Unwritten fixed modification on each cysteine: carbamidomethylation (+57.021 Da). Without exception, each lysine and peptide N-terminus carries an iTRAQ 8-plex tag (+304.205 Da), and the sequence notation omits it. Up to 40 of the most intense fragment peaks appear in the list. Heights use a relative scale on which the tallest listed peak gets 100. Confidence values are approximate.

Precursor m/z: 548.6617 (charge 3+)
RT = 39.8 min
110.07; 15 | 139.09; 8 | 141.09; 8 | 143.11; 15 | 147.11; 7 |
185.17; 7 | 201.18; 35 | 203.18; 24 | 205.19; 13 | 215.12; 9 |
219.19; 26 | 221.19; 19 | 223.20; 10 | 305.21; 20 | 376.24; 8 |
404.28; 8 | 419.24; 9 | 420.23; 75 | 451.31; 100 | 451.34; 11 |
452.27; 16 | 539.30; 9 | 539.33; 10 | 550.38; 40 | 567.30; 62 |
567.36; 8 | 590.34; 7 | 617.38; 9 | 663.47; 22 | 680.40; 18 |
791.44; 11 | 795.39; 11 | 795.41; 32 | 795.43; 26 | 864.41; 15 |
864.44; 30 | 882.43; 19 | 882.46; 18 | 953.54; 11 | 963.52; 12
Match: DFIDSVLVK
Confidence: very high
Elemental formula: C62[13C]14H126N16[15N]2O21
Error: -7.4 ppm
Explained intensity: 54%
Backbone bonds with an ion: 8 of 8
Source protein: Target of myb1 like 2 membrane trafficking protein (TOM1L2, A0ABI8AER0)
Residues: 93-101
Measured neutral mass: 1642.963 Da
Assignments: {"cleaved tag": 305.21, "b1": 420.23, "y1": 451.31, "a2": 539.30, "y2": 550.38, "b2": 567.30, "y3": 663.47, "b3": 680.40, "b4": 795.41, "b5-H2O": 864.44, "b5": 882.46, "b6-H2O": 963.52}

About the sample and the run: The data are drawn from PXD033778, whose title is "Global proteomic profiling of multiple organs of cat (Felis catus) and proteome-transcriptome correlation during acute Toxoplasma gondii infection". The sample analysed here came from Felis catus. Conditions of this sample: time: 7 days post-infection. The digest was prepared with trypsin. Spectra were acquired on TripleTOF 5600.